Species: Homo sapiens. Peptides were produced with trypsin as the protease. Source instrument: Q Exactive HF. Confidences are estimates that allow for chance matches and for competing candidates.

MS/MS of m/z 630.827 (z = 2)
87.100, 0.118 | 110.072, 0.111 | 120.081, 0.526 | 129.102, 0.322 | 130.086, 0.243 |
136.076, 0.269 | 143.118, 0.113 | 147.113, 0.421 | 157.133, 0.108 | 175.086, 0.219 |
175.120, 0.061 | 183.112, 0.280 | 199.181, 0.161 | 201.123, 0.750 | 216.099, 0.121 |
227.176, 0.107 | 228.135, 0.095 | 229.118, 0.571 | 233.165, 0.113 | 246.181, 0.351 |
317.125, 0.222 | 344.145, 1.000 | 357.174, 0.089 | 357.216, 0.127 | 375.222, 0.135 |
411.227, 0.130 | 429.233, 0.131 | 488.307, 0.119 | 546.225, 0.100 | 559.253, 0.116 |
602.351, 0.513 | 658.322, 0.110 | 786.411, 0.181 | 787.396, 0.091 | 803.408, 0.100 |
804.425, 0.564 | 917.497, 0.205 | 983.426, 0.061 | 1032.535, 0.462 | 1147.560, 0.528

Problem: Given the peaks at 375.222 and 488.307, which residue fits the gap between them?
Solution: The observed gap, 113.085, agrees with the residue mass of leucine or isoleucine (L/I), 113.084.

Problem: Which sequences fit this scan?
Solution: IDDIW(+15.99)NLEVK (highly likely)

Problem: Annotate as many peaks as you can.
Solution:
m/z 147.113: y1
m/z 246.181: y2
m/z 375.222: y3
m/z 488.307: y4
m/z 602.351: y5
m/z 804.425: y6
m/z 1032.535: y8
m/z 1147.560: y9
m/z 229.118: b2
m/z 344.145: b3
m/z 129.102: y1-H2O
m/z 130.086: y1-NH3
m/z 357.216: y3-H2O
m/z 786.411: y6-H2O
m/z 787.396: y6-NH3
m/z 201.123: a2
m/z 228.135: internal-NL
m/z 317.125: internal-W(+15.99)N
m/z 357.174: internal-NLE
m/z 559.253: internal-W(+15.99)NLE